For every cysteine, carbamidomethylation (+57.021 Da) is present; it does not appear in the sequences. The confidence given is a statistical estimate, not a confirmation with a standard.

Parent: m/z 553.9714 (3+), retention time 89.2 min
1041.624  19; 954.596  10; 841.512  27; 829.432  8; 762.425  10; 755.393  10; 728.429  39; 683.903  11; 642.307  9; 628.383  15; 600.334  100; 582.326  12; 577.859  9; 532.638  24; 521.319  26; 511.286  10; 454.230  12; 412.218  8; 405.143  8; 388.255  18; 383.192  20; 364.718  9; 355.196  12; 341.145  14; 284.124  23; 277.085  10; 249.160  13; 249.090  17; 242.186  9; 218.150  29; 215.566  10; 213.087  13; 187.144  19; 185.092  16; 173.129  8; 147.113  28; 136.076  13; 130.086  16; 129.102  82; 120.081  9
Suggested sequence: M[Oxidation]EQTLSIIKPDAVAK
ID confidence: 0.99
PTMs: oxidation on M1
Monoisotopic mass: 1658.8913 Da
Explained intensity: 83%
Backbone bonds with an ion: 11 of 14
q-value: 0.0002
Assignments:
600.334: y6
129.102: y1-H2O
728.429: y7
218.150: y2
147.113: y1
841.512: y8
521.319: y10++
532.638: parent-CH4SO+++
284.124: internal-PDA
383.192: internal-PDAV
1041.624: y10
388.255: y4
249.090: a2
130.086: y1-NH3
628.383: y12++
341.145: b3-CH4SO
213.087: b2-CH4SO
582.326: y6-H2O
454.230: internal-PDAVA
683.903: y13-NH3++
277.085: b2
954.596: y9
755.393: b7-CH4SO
577.859: y11++
364.718: y7++
642.307: b6-CH4SO
242.186: internal-IK
412.218: internal-KPDA
405.143: b3

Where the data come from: Recorded for this sample: organism: microbial mat metagenome (Epsilon- and Gammaproteobacteria); material: filamentous microbial biofilm; setting: shallow-water marine gas vent, about 3 m depth; extract: total protein, Laemmli buffer and urea, in-gel trypsin digest; method: label-free nanoLC-MS/MS, C18, Q Exactive HF, data-dependent acquisition. Digestion enzyme: trypsin.